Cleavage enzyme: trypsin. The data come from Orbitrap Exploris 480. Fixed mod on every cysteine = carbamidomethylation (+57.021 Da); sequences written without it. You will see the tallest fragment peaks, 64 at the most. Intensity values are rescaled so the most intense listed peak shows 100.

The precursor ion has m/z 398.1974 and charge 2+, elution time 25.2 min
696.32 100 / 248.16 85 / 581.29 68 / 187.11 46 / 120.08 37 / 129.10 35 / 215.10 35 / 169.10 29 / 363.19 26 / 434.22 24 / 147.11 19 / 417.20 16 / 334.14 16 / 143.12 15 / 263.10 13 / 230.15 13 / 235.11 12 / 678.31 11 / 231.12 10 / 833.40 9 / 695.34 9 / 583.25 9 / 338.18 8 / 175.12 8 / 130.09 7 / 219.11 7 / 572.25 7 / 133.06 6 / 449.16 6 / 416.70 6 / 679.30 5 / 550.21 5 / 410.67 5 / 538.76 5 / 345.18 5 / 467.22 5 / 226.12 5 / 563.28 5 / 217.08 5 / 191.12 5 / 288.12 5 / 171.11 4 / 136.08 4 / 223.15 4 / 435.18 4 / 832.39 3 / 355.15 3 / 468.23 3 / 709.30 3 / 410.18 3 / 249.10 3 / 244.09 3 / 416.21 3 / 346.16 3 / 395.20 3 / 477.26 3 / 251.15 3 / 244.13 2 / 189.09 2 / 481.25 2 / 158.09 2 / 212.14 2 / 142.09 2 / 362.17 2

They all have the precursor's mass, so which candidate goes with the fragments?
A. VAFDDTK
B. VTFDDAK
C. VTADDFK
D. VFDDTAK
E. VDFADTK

E, i.e. VDFADTK.

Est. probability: 99%
Peak assignments:
* 696.32 = y6
* 248.16 = y2
* 581.29 = y5
* 187.11 = a2
* 120.08 = F immonium
* 129.10 = y1-H2O
* 215.10 = b2
* 363.19 = y3
* 434.22 = y4
* 147.11 = y1
* 334.14 = internal DFA
* 263.10 = internal DF
* 230.15 = y2-H2O
* 235.11 = internal DF-CO
* 678.31 = y6-H2O
* 130.09 = y1-NH3
* 219.11 = internal FA
* 449.16 = internal DFAD
* 345.18 = y3-H2O
* 563.28 = y5-H2O
* 217.08 = internal DT
* 191.12 = internal FA-CO
* 288.12 = internal ADT
* 435.18 = internal FADT
* 416.21 = y4-H2O
* 189.09 = internal DT-CO
* 362.17 = b3